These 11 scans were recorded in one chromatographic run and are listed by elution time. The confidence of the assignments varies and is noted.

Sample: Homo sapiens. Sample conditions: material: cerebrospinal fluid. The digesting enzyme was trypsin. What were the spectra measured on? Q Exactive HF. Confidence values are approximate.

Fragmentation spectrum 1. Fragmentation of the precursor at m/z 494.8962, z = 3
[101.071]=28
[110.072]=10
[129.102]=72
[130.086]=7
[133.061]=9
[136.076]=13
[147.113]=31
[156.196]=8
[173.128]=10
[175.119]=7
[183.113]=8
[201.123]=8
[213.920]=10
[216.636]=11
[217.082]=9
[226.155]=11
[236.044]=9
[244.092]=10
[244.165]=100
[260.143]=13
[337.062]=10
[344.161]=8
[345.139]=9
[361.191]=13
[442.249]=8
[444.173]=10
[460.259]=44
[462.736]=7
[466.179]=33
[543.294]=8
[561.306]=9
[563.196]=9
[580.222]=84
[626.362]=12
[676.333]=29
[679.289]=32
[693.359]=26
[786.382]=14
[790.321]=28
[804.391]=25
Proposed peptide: KMTVTDQVNC[+119.0041]PK - 40%
Labelled peaks:
[101.071]=28 (immonium Q)
[110.072]=10 (unassigned)
[129.102]=72 (y1-H2O)
[130.086]=7 (y1-NH3)
[133.061]=9 (unassigned)
[136.076]=13 (unassigned)
[147.113]=31 (y1)
[156.196]=8 (unassigned)
[173.128]=10 (int TV-CO)
[175.119]=7 (unassigned)
[183.113]=8 (int TV-H2O)
[201.123]=8 (int TV)
[213.920]=10 (unassigned)
[216.636]=11 (unassigned)
[217.082]=9 (int TD)
[226.155]=11 (y2-H2O)
[236.044]=9 (unassigned)
[244.092]=10 (int DQ)
[244.165]=100 (y2)
[260.143]=13 (b2)
[337.062]=10 (int NC[+119.0041])
[344.161]=8 (b3-NH3)
[345.139]=9 (int TDQ)
[361.191]=13 (b3)
[442.249]=8 (b4-H2O)
[444.173]=10 (unassigned)
[460.259]=44 (b4)
[462.736]=7 (unassigned)
[466.179]=33 (y3)
[543.294]=8 (b5-H2O)
[561.306]=9 (b5)
[563.196]=9 (y4-NH3)
[580.222]=84 (y4)
[626.362]=12 (unassigned)
[676.333]=29 (b6)
[679.289]=32 (y5)
[693.359]=26 (unassigned)
[786.382]=14 (b7-H2O)
[790.321]=28 (y6-NH3)
[804.391]=25 (b7)

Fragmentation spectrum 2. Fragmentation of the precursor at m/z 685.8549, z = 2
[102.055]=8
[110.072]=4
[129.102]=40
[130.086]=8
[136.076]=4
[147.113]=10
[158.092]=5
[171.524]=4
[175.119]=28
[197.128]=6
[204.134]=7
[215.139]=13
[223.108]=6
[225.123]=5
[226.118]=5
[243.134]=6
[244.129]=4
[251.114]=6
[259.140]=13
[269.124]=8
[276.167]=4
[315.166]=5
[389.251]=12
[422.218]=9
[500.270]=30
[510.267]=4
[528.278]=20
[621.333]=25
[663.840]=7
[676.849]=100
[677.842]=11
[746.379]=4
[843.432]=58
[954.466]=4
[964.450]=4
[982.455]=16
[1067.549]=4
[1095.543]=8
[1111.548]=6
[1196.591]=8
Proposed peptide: ELERPGGNEITR - 99%
Labelled peaks:
[102.055]=8 (a1)
[110.072]=4 (unassigned)
[129.102]=40 (unassigned)
[130.086]=8 (unassigned)
[136.076]=4 (unassigned)
[147.113]=10 (unassigned)
[158.092]=5 (y1-NH3)
[171.524]=4 (unassigned)
[175.119]=28 (y1)
[197.128]=6 (unassigned)
[204.134]=7 (unassigned)
[215.139]=13 (a2)
[223.108]=6 (unassigned)
[225.123]=5 (b2-H2O)
[226.118]=5 (unassigned)
[243.134]=6 (b2)
[244.129]=4 (unassigned)
[251.114]=6 (unassigned)
[259.140]=13 (y2-NH3)
[269.124]=8 (unassigned)
[276.167]=4 (y2)
[315.166]=5 (unassigned)
[389.251]=12 (y3)
[422.218]=9 (y8++)
[500.270]=30 (y9++)
[510.267]=4 (b4-H2O)
[528.278]=20 (b4)
[621.333]=25 (y11++)
[663.840]=7 (unassigned)
[676.849]=100 (precursor-H2O++)
[677.842]=11 (unassigned)
[746.379]=4 (y7)
[843.432]=58 (y8)
[954.466]=4 (a9)
[964.450]=4 (b9-H2O)
[982.455]=16 (b9)
[1067.549]=4 (a10)
[1095.543]=8 (b10)
[1111.548]=6 (y10-NH3)
[1196.591]=8 (b11)

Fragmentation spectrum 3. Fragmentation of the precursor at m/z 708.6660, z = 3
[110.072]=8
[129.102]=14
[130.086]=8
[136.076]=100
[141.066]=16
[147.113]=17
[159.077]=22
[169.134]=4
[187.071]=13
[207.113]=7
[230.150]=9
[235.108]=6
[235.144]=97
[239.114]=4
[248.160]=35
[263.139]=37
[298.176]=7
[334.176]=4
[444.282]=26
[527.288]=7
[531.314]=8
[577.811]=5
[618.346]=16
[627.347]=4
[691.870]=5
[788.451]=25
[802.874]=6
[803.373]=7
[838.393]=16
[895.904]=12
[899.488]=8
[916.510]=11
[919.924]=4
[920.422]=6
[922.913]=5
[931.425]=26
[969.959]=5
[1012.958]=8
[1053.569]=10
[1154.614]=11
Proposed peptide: VYAC[+305.0682]EVTHQGLSSPVTK - 40%
Labelled peaks:
[110.072]=8 (immonium H)
[129.102]=14 (y1-H2O)
[130.086]=8 (y1-NH3)
[136.076]=100 (immonium Y)
[141.066]=16 (unassigned)
[147.113]=17 (y1)
[159.077]=22 (unassigned)
[169.134]=4 (unassigned)
[187.071]=13 (unassigned)
[207.113]=7 (int YA-CO)
[230.150]=9 (y2-H2O)
[235.108]=6 (int YA)
[235.144]=97 (a2)
[239.114]=4 (int TH)
[248.160]=35 (y2)
[263.139]=37 (b2)
[298.176]=7 (int PVT)
[334.176]=4 (b3)
[444.282]=26 (y4)
[527.288]=7 (y10++)
[531.314]=8 (y5)
[577.811]=5 (y11++)
[618.346]=16 (y6)
[627.347]=4 (y12++)
[691.870]=5 (y13++)
[788.451]=25 (y8)
[802.874]=6 (unassigned)
[803.373]=7 (unassigned)
[838.393]=16 (unassigned)
[895.904]=12 (y14++)
[899.488]=8 (y9-NH3)
[916.510]=11 (y9)
[919.924]=4 (unassigned)
[920.422]=6 (unassigned)
[922.913]=5 (y15-NH3++)
[931.425]=26 (y15++)
[969.959]=5 (unassigned)
[1012.958]=8 (y16++)
[1053.569]=10 (y10)
[1154.614]=11 (y11)

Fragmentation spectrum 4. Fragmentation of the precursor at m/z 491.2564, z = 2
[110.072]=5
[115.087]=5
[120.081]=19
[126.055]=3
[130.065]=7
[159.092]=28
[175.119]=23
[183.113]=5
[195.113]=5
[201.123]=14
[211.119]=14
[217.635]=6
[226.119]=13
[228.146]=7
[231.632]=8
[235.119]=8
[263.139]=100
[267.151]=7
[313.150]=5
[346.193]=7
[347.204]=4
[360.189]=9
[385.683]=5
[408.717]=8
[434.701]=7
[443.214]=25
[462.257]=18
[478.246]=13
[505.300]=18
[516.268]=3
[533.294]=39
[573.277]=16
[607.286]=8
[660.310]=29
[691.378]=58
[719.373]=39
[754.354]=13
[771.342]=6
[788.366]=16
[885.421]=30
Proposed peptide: ARPHAWPF - 95%
Labelled peaks:
[110.072]=5 (immonium H)
[115.087]=5 (unassigned)
[120.081]=19 (immonium F)
[126.055]=3 (unassigned)
[130.065]=7 (unassigned)
[159.092]=28 (immonium W)
[175.119]=23 (unassigned)
[183.113]=5 (unassigned)
[195.113]=5 (unassigned)
[201.123]=14 (unassigned)
[211.119]=14 (b2-NH3)
[217.635]=6 (unassigned)
[226.119]=13 (unassigned)
[228.146]=7 (b2)
[231.632]=8 (b4++)
[235.119]=8 (int PH)
[263.139]=100 (y2)
[267.151]=7 (b5++)
[313.150]=5 (unassigned)
[346.193]=7 (unassigned)
[347.204]=4 (unassigned)
[360.189]=9 (b6++)
[385.683]=5 (unassigned)
[408.717]=8 (b7++)
[434.701]=7 (unassigned)
[443.214]=25 (unassigned)
[462.257]=18 (b4)
[478.246]=13 (unassigned)
[505.300]=18 (a5)
[516.268]=3 (b5-NH3)
[533.294]=39 (b5)
[573.277]=16 (unassigned)
[607.286]=8 (unassigned)
[660.310]=29 (unassigned)
[691.378]=58 (a6)
[719.373]=39 (b6)
[754.354]=13 (unassigned)
[771.342]=6 (unassigned)
[788.366]=16 (unassigned)
[885.421]=30 (unassigned)

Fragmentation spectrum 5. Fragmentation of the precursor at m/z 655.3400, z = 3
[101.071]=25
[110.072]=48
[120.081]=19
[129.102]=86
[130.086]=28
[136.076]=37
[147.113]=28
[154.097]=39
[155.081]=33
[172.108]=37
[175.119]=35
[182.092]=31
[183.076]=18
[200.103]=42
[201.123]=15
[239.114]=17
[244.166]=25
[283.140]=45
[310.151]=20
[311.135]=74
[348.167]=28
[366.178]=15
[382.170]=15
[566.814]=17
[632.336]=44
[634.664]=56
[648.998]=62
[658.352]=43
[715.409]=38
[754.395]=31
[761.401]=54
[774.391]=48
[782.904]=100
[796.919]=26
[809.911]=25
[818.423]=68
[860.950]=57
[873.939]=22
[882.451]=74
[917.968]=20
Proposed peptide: QAGAAGSRMN(deam)FRPGVLSSR as its M+1 isotope - 90%
Labelled peaks:
[101.071]=25 (a1)
[110.072]=48 (unassigned)
[120.081]=19 (immonium F)
[129.102]=86 (unassigned)
[130.086]=28 (unassigned)
[136.076]=37 (unassigned)
[147.113]=28 (unassigned)
[154.097]=39 (unassigned)
[155.081]=33 (int PG)
[172.108]=37 (a2)
[175.119]=35 (y1)
[182.092]=31 (b2-H2O)
[183.076]=18 (b2-NH3)
[200.103]=42 (b2)
[201.123]=15 (int LS)
[239.114]=17 (b3-H2O)
[244.166]=25 (unassigned)
[283.140]=45 (unassigned)
[310.151]=20 (b4-H2O)
[311.135]=74 (b4-NH3)
[348.167]=28 (unassigned)
[366.178]=15 (unassigned)
[382.170]=15 (b5-NH3)
[566.814]=17 (unassigned)
[632.336]=44 (unassigned)
[634.664]=56 (unassigned)
[648.998]=62 (precursor-H2O+++)
[658.352]=43 (unassigned)
[715.409]=38 (y7)
[754.395]=31 (y13++)
[761.401]=54 (unassigned)
[774.391]=48 (y14-NH3++)
[782.904]=100 (y14++)
[796.919]=26 (unassigned)
[809.911]=25 (y15-NH3++)
[818.423]=68 (y15++)
[860.950]=57 (unassigned)
[873.939]=22 (y17-NH3++)
[882.451]=74 (y17++)
[917.968]=20 (y18++)

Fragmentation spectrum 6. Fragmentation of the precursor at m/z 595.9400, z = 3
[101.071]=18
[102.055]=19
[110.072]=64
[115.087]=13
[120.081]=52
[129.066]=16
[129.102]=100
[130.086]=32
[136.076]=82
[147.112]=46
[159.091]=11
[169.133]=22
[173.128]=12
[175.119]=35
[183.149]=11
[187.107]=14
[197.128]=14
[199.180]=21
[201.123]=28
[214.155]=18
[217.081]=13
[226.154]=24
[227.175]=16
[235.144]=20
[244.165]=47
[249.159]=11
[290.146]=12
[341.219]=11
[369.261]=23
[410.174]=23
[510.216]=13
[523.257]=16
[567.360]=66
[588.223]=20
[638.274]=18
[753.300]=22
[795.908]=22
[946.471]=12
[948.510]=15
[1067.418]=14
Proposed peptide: YVM[+15.9949]LPVADQDQC[+119.0041]IR - 40%
Labelled peaks:
[101.071]=18 (immonium Q)
[102.055]=19 (unassigned)
[110.072]=64 (unassigned)
[115.087]=13 (unassigned)
[120.081]=52 (unassigned)
[129.066]=16 (unassigned)
[129.102]=100 (unassigned)
[130.086]=32 (unassigned)
[136.076]=82 (immonium Y)
[147.112]=46 (unassigned)
[159.091]=11 (unassigned)
[169.133]=22 (unassigned)
[173.128]=12 (unassigned)
[175.119]=35 (y1)
[183.149]=11 (unassigned)
[187.107]=14 (unassigned)
[197.128]=14 (unassigned)
[199.180]=21 (unassigned)
[201.123]=28 (unassigned)
[214.155]=18 (unassigned)
[217.081]=13 (unassigned)
[226.154]=24 (unassigned)
[227.175]=16 (unassigned)
[235.144]=20 (a2)
[244.165]=47 (unassigned)
[249.159]=11 (unassigned)
[290.146]=12 (unassigned)
[341.219]=11 (unassigned)
[369.261]=23 (unassigned)
[410.174]=23 (b3)
[510.216]=13 (y3)
[523.257]=16 (b4)
[567.360]=66 (unassigned)
[588.223]=20 (unassigned)
[638.274]=18 (y4)
[753.300]=22 (y5)
[795.908]=22 (unassigned)
[946.471]=12 (unassigned)
[948.510]=15 (unassigned)
[1067.418]=14 (y8)

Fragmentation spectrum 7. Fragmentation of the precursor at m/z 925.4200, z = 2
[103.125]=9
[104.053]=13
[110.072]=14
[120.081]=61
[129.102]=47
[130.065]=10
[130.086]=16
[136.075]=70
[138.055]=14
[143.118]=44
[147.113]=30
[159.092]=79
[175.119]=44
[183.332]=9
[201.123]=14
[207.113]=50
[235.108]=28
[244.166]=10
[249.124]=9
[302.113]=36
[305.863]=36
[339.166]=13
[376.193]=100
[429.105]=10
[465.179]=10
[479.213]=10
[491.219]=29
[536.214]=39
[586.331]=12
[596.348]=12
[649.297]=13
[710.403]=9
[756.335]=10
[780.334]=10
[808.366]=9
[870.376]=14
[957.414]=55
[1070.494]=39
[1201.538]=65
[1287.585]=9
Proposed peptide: AYWDIMISNHQN(deam)SNR - 90%; or AYWDIMISNHQNSN(deam)R - 5%
The fragments leave the site open.
Labelled peaks for the first candidate:
[103.125]=9 (unassigned)
[104.053]=13 (immonium M)
[110.072]=14 (immonium H)
[120.081]=61 (unassigned)
[129.102]=47 (unassigned)
[130.065]=10 (unassigned)
[130.086]=16 (unassigned)
[136.075]=70 (immonium Y)
[138.055]=14 (unassigned)
[143.118]=44 (unassigned)
[147.113]=30 (unassigned)
[159.092]=79 (immonium W)
[175.119]=44 (y1)
[183.332]=9 (unassigned)
[201.123]=14 (int IS)
[207.113]=50 (a2)
[235.108]=28 (b2)
[244.166]=10 (unassigned)
[249.124]=9 (unassigned)
[302.113]=36 (int WD)
[305.863]=36 (unassigned)
[339.166]=13 (unassigned)
[376.193]=100 (y3)
[429.105]=10 (unassigned)
[465.179]=10 (int YWD)
[479.213]=10 (y8++)
[491.219]=29 (y4)
[536.214]=39 (b4)
[586.331]=12 (unassigned)
[596.348]=12 (unassigned)
[649.297]=13 (b5)
[710.403]=9 (unassigned)
[756.335]=10 (y6)
[780.334]=10 (b6)
[808.366]=9 (y13++)
[870.376]=14 (y7)
[957.414]=55 (y8)
[1070.494]=39 (y9)
[1201.538]=65 (y10)
[1287.585]=9 (unassigned)

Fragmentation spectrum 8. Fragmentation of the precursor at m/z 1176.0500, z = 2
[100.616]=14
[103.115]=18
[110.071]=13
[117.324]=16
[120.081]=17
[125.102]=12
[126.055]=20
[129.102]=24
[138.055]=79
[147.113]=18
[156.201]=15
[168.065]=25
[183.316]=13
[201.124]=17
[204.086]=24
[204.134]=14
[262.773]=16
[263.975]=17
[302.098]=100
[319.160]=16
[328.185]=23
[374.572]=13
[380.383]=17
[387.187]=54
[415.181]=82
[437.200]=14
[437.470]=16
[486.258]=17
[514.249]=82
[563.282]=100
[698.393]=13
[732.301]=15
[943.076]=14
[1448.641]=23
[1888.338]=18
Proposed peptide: DADIVIQFGVAEHGDGYPFDGK as its M+1 isotope - 80%; or DADIVIQ(deam)FGVAEHGDGYPFDGK - 10%
Either deamidation, or the instrument picked a heavier isotope.
Labelled peaks for the first candidate:
[100.616]=14 (unassigned)
[103.115]=18 (unassigned)
[110.071]=13 (immonium H)
[117.324]=16 (unassigned)
[120.081]=17 (immonium F)
[125.102]=12 (unassigned)
[126.055]=20 (unassigned)
[129.102]=24 (y1-H2O)
[138.055]=79 (unassigned)
[147.113]=18 (y1)
[156.201]=15 (unassigned)
[168.065]=25 (unassigned)
[183.316]=13 (unassigned)
[201.124]=17 (unassigned)
[204.086]=24 (unassigned)
[204.134]=14 (y2)
[262.773]=16 (unassigned)
[263.975]=17 (unassigned)
[302.098]=100 (b3)
[319.160]=16 (y3)
[328.185]=23 (int DIV)
[374.572]=13 (unassigned)
[380.383]=17 (unassigned)
[387.187]=54 (a4)
[415.181]=82 (b4)
[437.200]=14 (unassigned)
[437.470]=16 (unassigned)
[486.258]=17 (a5)
[514.249]=82 (b5)
[563.282]=100 (y5)
[698.393]=13 (unassigned)
[732.301]=15 (unassigned)
[943.076]=14 (unassigned)
[1448.641]=23 (y14)
[1888.338]=18 (unassigned)

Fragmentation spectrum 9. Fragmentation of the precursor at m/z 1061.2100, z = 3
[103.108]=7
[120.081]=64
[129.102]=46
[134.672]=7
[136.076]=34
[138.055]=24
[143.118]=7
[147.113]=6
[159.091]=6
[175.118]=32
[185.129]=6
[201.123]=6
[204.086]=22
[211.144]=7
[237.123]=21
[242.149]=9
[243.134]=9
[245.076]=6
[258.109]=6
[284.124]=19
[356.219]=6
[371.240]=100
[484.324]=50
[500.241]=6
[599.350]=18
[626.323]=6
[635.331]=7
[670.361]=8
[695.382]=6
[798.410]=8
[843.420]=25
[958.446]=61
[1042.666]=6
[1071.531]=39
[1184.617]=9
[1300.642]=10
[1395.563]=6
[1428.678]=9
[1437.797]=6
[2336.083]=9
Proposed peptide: DKGQAGLQRALEILQEEDLIDEDDIPVR as its M+3 isotope - 65%; or DKGQAGLQRALEILQ(deam)EEDLIDEDDIPVR as its M+2 isotope - 20%
Either deamidation, or the instrument picked a heavier isotope.
Labelled peaks for the first candidate:
[103.108]=7 (unassigned)
[120.081]=64 (unassigned)
[129.102]=46 (unassigned)
[134.672]=7 (unassigned)
[136.076]=34 (unassigned)
[138.055]=24 (unassigned)
[143.118]=7 (unassigned)
[147.113]=6 (unassigned)
[159.091]=6 (unassigned)
[175.118]=32 (y1)
[185.129]=6 (int AL)
[201.123]=6 (unassigned)
[204.086]=22 (unassigned)
[211.144]=7 (int IP)
[237.123]=21 (unassigned)
[242.149]=9 (int LQ)
[243.134]=9 (int LE)
[245.076]=6 (int ED)
[258.109]=6 (int QE)
[284.124]=19 (b3-NH3)
[356.219]=6 (int LEI)
[371.240]=100 (y3)
[484.324]=50 (y4)
[500.241]=6 (b5)
[599.350]=18 (y5)
[626.323]=6 (unassigned)
[635.331]=7 (unassigned)
[670.361]=8 (unassigned)
[695.382]=6 (unassigned)
[798.410]=8 (b8)
[843.420]=25 (y7)
[958.446]=61 (y8)
[1042.666]=6 (unassigned)
[1071.531]=39 (y9)
[1184.617]=9 (y10)
[1300.642]=10 (unassigned)
[1395.563]=6 (unassigned)
[1428.678]=9 (y12)
[1437.797]=6 (unassigned)
[2336.083]=9 (unassigned)

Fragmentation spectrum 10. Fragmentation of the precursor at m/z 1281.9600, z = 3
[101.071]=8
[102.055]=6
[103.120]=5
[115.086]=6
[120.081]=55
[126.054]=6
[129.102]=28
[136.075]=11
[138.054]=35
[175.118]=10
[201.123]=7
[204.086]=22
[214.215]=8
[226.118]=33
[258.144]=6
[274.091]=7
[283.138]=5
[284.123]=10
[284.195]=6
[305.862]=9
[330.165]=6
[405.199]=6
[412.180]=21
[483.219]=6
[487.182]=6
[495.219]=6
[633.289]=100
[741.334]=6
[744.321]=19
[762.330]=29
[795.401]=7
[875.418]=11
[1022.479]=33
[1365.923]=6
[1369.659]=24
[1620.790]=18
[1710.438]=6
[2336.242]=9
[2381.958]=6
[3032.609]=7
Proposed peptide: GPQEAFPVHLDLTTNPQGETLDISFLFLEPMEEK as its M+1 isotope - 70%; or GPQEAFPVHLDLTTNPQ(deam)GETLDISFLFLEPMEEK - 15%
Either deamidation, or the instrument picked a heavier isotope.
Labelled peaks for the first candidate:
[101.071]=8 (immonium Q)
[102.055]=6 (immonium E)
[103.120]=5 (unassigned)
[115.086]=6 (unassigned)
[120.081]=55 (immonium F)
[126.054]=6 (unassigned)
[129.102]=28 (y1-H2O)
[136.075]=11 (unassigned)
[138.054]=35 (unassigned)
[175.118]=10 (unassigned)
[201.123]=7 (int IS)
[204.086]=22 (unassigned)
[214.215]=8 (unassigned)
[226.118]=33 (int PQ)
[258.144]=6 (y2-H2O)
[274.091]=7 (unassigned)
[283.138]=5 (b3)
[284.123]=10 (unassigned)
[284.195]=6 (unassigned)
[305.862]=9 (unassigned)
[330.165]=6 (int DLT)
[405.199]=6 (y3)
[412.180]=21 (b4)
[483.219]=6 (b5)
[487.182]=6 (int EPME)
[495.219]=6 (unassigned)
[633.289]=100 (y5)
[741.334]=6 (unassigned)
[744.321]=19 (y6-H2O)
[762.330]=29 (y6)
[795.401]=7 (unassigned)
[875.418]=11 (y7)
[1022.479]=33 (y8)
[1365.923]=6 (unassigned)
[1369.659]=24 (y11)
[1620.790]=18 (b15)
[1710.438]=6 (unassigned)
[2336.242]=9 (unassigned)
[2381.958]=6 (unassigned)
[3032.609]=7 (unassigned)

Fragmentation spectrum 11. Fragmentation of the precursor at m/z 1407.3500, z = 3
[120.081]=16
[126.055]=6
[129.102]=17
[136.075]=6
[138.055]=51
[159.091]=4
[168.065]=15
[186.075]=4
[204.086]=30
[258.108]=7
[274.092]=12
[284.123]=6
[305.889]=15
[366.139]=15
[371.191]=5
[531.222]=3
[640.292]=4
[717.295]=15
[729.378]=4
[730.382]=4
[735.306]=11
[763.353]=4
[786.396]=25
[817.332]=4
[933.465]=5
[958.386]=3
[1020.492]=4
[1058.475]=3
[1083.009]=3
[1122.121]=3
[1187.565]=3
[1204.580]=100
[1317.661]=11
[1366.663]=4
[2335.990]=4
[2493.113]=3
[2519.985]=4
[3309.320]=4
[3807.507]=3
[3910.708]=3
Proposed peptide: EFGTNWPVYMTKPDGTYIVMTVQELLPSSFGPEDLQK as its M+2 isotope - 50%; or EFGTNWPVYMTKPDGTYIVMTVQ(deam)ELLPSSFGPEDLQK as its M+1 isotope - 10%
Either deamidation, or the instrument picked a heavier isotope.
Labelled peaks for the first candidate:
[120.081]=16 (immonium F)
[126.055]=6 (unassigned)
[129.102]=17 (y1-H2O)
[136.075]=6 (immonium Y)
[138.055]=51 (unassigned)
[159.091]=4 (immonium W)
[168.065]=15 (unassigned)
[186.075]=4 (unassigned)
[204.086]=30 (unassigned)
[258.108]=7 (int QE)
[274.092]=12 (unassigned)
[284.123]=6 (int GPE)
[305.889]=15 (unassigned)
[366.139]=15 (unassigned)
[371.191]=5 (int QEL)
[531.222]=3 (b5-H2O)
[640.292]=4 (unassigned)
[717.295]=15 (b6-H2O)
[729.378]=4 (y6)
[730.382]=4 (y6 iso1)
[735.306]=11 (b6)
[763.353]=4 (unassigned)
[786.396]=25 (y7)
[817.332]=4 (unassigned)
[933.465]=5 (y8)
[958.386]=3 (unassigned)
[1020.492]=4 (y9)
[1058.475]=3 (unassigned)
[1083.009]=3 (unassigned)
[1122.121]=3 (unassigned)
[1187.565]=3 (unassigned)
[1204.580]=100 (y11)
[1317.661]=11 (y12)
[1366.663]=4 (unassigned)
[2335.990]=4 (unassigned)
[2493.113]=3 (unassigned)
[2519.985]=4 (unassigned)
[3309.320]=4 (unassigned)
[3807.507]=3 (unassigned)
[3910.708]=3 (unassigned)